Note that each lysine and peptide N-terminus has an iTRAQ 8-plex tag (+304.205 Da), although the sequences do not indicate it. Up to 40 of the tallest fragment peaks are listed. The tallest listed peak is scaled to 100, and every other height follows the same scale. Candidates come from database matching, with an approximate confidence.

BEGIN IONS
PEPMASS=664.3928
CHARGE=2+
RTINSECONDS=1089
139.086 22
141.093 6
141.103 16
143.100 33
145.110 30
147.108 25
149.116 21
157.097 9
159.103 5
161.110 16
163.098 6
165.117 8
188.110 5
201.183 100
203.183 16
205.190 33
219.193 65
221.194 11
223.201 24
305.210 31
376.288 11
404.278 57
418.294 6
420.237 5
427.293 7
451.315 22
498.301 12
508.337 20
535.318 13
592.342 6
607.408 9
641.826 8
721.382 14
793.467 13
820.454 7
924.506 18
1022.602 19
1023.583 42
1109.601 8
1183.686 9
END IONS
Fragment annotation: cleaved tag at 305.210; a1 at 376.288; b1 at 404.278; y1 at 451.315; y2 at 508.337; b2 at 535.318; b3 at 592.342; y3 at 607.408; b4 at 721.382; y5 at 793.467; b5 at 820.454; y6 at 924.506
Hits: {"VMGEVGK": "99%"}
Modifications: only the fixed ones
Chemical formula: C44[13C]14H102N14[15N]2O16S
Precursor error: -6.0 ppm

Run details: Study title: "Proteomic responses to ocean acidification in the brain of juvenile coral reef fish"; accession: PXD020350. Sample: Acanthochromis polyacanthus. The sample: material: whole brain; time: juvenile, 5 weeks old; extract: protein, tryptic peptides, SCX fractionated; mixed channels: control and elevated CO2 (short-term, long-term, inter-generational) for sensitive and tolerant parental phenotypes. Enzymatic digestion was performed using trypsin. MS used: Q Exactive HF.